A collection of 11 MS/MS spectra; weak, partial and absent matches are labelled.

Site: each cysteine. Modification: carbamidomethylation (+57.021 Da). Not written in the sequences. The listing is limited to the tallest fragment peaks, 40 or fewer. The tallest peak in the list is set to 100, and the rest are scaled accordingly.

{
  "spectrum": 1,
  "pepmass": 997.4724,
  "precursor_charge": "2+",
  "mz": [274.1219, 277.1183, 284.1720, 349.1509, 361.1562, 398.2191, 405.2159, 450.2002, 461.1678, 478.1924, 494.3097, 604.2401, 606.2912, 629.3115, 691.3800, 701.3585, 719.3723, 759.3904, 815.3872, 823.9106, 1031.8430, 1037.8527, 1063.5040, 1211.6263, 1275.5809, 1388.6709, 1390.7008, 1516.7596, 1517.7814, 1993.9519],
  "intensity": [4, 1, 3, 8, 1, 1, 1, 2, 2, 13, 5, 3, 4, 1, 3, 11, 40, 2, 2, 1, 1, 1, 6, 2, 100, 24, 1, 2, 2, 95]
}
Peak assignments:
ion	m/z
y5	629.31
y6	815.39
y8	1063.50
y10	1275.58
y11	1388.67
y12	1516.76
b3	349.15
b4	478.19
b5	606.29
b6	719.37
b4-NH3	461.17
b6-H2O	701.36
a4	450.20
a6	691.38
precursor	1993.95
FE internal	277.12
FEK internal	405.22
Leading candidate: SNFEKLPDTFWGYYAR [90%]
Explained intensity: 92%
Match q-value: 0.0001
Organism: Nitrososphaera viennensis
Neutral mass: 1992.930 Da

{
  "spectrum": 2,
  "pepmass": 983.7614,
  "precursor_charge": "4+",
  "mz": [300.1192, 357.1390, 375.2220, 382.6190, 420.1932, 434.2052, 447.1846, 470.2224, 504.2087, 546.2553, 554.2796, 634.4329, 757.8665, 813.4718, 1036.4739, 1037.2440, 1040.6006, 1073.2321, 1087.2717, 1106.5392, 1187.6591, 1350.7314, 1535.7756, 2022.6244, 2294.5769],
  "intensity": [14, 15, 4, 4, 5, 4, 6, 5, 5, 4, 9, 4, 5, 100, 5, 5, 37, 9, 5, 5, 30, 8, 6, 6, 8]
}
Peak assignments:
ion	m/z
y3	375.22
y7	813.47
y10	1040.60
y11	1187.66
y12	1350.73
b5	470.22
PSD internal	300.12
GPSD internal	357.14
PSDF internal	447.18
PSDFV internal	546.26
PVELD internal	554.28
Leading candidate: IGPSDFVGFLENDKICYISIKGQYFGGIPVELDLK [60%]
Neutral mass: 3931.016 Da

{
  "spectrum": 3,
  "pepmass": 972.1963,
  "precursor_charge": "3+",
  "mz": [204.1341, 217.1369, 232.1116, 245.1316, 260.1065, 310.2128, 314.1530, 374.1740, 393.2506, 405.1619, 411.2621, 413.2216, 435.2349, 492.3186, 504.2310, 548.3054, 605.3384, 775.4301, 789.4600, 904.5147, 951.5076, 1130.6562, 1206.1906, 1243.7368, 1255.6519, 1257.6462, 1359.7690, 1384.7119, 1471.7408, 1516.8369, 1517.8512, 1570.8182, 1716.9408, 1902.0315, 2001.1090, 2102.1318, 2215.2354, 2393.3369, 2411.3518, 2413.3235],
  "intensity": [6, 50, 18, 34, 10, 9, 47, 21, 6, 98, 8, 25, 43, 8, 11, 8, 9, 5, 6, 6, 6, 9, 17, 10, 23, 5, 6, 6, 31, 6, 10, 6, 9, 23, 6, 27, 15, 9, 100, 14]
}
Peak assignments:
ion	m/z
y2	204.13
y6	548.31
y8	775.43
y12	1130.66
y13	1243.74
y16	1516.84
y18	1716.94
y20	1902.03
y20 2+	951.51
y21	2001.11
y22	2102.13
y23	2215.24
y25	2411.35
y25 2+	1206.19
b2	245.13
b3	405.16
b4	504.23
y25-H2O	2393.34
a2	217.14
CV-CO internal	232.11
CV internal	260.11
PVL internal	310.21
PVLT internal	411.26
y16 isotope	1517.85
Leading candidate: MICVPVLTVGQSLSADLGAVKQVASSVGK [99%]
Explained intensity: 66%
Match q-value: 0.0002
Organism: Nitrososphaera viennensis
Neutral mass: 2913.567 Da

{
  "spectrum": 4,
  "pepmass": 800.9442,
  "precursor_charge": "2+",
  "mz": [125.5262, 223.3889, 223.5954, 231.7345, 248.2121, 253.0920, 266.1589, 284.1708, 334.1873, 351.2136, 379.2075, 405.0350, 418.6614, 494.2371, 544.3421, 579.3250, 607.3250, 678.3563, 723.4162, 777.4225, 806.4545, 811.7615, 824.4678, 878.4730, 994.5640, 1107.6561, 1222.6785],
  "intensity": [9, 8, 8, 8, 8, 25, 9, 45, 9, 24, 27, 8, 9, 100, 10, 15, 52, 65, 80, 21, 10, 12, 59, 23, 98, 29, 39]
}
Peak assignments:
ion	m/z
y2	284.17
y7	723.42
y8	824.47
y10	994.56
y11	1107.66
y12	1222.68
b4	379.21
b5	494.24
b6	607.33
b7	678.36
b8	777.42
b9	878.47
y2-H2O	266.16
y8-H2O	806.45
a4	351.21
a6	579.33
HD internal	253.09
Leading candidate: LGAHDIAVTPGTLAHK [90%]
Explained intensity: 89%
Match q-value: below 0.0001
Organism: Nitrososphaera viennensis
Neutral mass: 1599.874 Da

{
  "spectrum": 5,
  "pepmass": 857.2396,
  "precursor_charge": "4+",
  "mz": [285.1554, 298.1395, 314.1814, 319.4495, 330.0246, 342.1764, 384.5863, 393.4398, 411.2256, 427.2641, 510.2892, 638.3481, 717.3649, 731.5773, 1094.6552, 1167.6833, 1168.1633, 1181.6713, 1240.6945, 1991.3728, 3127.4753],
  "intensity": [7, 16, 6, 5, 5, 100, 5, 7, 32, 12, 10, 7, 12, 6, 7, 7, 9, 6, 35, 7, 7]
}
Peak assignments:
ion	m/z
y6	717.36
y11	1240.69
y21 2+	1167.68
b3	342.18
a3	314.18
PAE internal	298.14
IPAE internal	411.23
PAELV internal	510.29
PAELVQ internal	638.35
Leading candidate: INNIPAELVQPEVAKELLLTPLTLVGDQRNK [60%]
Neutral mass: 3424.929 Da

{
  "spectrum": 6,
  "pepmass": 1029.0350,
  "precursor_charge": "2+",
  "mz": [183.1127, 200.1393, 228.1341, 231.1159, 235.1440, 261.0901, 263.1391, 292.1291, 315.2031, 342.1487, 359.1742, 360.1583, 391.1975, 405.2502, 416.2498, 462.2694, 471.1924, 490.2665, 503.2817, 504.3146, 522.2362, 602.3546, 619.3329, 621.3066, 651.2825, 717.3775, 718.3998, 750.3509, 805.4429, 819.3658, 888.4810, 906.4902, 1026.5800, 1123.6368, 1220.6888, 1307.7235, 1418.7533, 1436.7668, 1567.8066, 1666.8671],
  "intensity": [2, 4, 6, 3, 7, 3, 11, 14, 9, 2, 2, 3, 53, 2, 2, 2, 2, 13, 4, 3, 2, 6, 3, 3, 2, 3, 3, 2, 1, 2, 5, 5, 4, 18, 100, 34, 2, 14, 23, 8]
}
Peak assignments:
ion	m/z
y3	315.20
y4	416.25
y5	503.28
y6	602.35
y7	717.38
y10	1026.58
y11	1123.64
y12	1220.69
y13	1307.72
y14	1436.77
y15	1567.81
y16	1666.87
b2	263.14
b3	391.20
b4	490.27
b5	621.31
b6	750.35
y2-H2O	200.14
y14-H2O	1418.75
b7-H2O	819.37
a2	235.14
a4	462.27
QV internal	228.13
VM internal	231.12
ME internal	261.09
YQ internal	292.13
VME-H2O internal	342.15
QVM internal	359.17
VME internal	360.16
PPPI internal	405.25
PPPIV internal	504.31
YQVM internal	522.24
Leading candidate: VYQVMESPPPIVDVSTPAK [99%]
Explained intensity: 94%
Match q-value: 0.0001
Organism: Nitrososphaera viennensis
Neutral mass: 2056.055 Da

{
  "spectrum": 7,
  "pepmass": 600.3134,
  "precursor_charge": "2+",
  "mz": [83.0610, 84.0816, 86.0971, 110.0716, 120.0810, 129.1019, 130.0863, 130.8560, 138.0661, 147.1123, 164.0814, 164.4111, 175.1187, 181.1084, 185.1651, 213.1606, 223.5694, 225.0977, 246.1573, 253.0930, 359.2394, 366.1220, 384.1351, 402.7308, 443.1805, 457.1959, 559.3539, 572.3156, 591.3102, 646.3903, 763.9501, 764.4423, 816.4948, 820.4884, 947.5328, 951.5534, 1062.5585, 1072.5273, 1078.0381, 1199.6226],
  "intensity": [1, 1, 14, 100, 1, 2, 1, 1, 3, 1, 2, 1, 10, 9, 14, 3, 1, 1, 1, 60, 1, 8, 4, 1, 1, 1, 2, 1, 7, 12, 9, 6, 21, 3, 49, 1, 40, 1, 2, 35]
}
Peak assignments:
ion	m/z
y1	175.12
y2	246.16
y3	359.24
y5	559.35
y6	646.39
y8	816.49
y9	947.53
y10	1062.56
b2	253.09
b3	384.14
b3-H2O	366.12
a2	225.10
precursor-H2O 2+	591.31
precursor	1199.62
VI-CO internal	185.17
VI internal	213.16
immonium L/I	86.10
immonium H	110.07
Leading candidate: HDMGLSTVIAR [99%]
Explained intensity: 88%
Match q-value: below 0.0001
Organism: Nitrososphaera viennensis
Neutral mass: 1198.612 Da

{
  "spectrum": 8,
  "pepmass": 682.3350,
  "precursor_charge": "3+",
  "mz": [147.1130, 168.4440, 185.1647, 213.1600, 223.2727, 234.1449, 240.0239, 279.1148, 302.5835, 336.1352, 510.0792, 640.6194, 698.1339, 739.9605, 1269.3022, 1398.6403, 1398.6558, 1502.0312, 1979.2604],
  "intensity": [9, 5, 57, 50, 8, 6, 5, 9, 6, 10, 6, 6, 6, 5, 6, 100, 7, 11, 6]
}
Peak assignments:
ion	m/z
y1	147.11
y2	234.14
y13	1398.64
b2	213.16
a2	185.16
MF internal	279.11
MFG internal	336.14
Leading candidate: IVMFGVPPKGSAMSYDMSK [60%]
Neutral mass: 2043.983 Da

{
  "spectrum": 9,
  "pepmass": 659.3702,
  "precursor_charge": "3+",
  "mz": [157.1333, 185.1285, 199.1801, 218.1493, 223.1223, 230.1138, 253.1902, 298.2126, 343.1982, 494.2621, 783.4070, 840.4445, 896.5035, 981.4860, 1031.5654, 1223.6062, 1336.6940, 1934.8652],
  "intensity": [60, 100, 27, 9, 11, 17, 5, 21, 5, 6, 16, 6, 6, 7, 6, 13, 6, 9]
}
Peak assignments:
ion	m/z
y2	218.15
y4	494.26
y8	981.49
y10	1223.61
y11	1336.69
y14 2+	783.41
y16 2+	896.50
b2	185.13
b3	298.21
a2	157.13
SAA internal	230.11
ISAA internal	343.20
Leading candidate: IALISAALEIEKTEFEAK [90%]
Explained intensity: 81%
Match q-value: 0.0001
Organism: Nitrososphaera viennensis
Neutral mass: 1975.089 Da

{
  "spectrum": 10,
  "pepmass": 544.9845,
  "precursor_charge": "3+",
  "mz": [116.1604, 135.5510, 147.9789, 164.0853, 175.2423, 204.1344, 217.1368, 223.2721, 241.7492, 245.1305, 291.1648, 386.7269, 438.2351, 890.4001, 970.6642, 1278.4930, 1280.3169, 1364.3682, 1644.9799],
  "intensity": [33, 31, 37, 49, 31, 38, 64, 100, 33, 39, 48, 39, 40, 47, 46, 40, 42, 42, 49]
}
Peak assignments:
ion	m/z
y2	204.13
y3	291.16
b2	245.13
a2	217.14
Leading candidate: MLDPKTVILLFASGK [60%]
Neutral mass: 1631.932 Da

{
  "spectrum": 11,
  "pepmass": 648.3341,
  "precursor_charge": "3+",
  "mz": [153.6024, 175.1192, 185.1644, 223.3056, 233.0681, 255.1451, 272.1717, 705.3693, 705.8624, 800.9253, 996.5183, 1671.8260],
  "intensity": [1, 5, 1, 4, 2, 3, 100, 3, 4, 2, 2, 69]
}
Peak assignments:
ion	m/z
y1	175.12
y2	272.17
b15	1671.83
y2-NH3	255.15
y9-H2O	996.52
Leading candidate: FDAEGRPRPGFVLNDPR [60%]
Neutral mass: 1941.980 Da

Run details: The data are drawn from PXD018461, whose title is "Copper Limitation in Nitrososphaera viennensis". The origin of the sample is Nitrososphaera viennensis EN76. Proteolysis was carried out with trypsin. Instrument = Q Exactive Plus. The peak lists were processed by MaxQuant, which moves fragments of known charge to their 1+ m/z.